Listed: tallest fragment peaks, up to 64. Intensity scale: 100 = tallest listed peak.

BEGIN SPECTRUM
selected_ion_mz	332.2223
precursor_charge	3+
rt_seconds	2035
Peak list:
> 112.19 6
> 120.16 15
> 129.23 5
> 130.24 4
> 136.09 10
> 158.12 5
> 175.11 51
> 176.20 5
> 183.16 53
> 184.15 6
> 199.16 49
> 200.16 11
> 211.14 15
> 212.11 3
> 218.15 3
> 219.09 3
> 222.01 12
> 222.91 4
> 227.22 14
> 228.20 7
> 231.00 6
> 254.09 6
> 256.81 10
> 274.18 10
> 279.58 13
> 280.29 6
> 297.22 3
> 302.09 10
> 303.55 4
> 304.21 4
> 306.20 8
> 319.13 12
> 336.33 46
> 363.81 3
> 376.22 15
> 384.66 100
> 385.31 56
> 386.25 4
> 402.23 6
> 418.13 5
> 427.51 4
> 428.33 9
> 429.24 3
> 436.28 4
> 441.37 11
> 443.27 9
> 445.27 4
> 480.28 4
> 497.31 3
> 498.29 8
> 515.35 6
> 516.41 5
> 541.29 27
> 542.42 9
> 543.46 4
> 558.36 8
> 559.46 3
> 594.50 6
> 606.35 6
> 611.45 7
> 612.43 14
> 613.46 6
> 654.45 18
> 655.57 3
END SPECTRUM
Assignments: 175.11 -> y1 +R | 445.27 -> y3 +NR | 558.36 -> y4 +I | 279.58 -> y4^2 | 336.33 -> y5^2 +I | 384.66 -> y6^2 +P | 441.37 -> y7^2 +L | 227.22 -> b2 +IL | 428.33 -> y3-NH3 | 541.29 -> y4-NH3 | 654.45 -> y5-NH3 | 199.16 -> a2 | 429.24 -> y3-NH3 isotope | 542.42 -> y4-NH3 isotope | 559.46 -> y4 isotope | 655.57 -> y5-NH3 isotope
Top hit: ILPIINRR
Match confidence: 99%
PTMs: none; Formula: C45H83N15O10

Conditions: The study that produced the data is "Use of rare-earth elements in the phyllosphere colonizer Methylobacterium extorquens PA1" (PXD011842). The sample material stems from Methylorubrum extorquens PA1. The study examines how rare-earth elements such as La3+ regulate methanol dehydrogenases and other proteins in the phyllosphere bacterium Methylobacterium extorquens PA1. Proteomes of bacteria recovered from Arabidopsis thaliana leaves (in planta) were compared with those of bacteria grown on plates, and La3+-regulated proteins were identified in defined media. Protease for the digest: trypsin. Recorded with HCD fragmentation (instrument: Orbitrap Fusion). Fragment masses are of low resolution, good to about 0.5 m/z.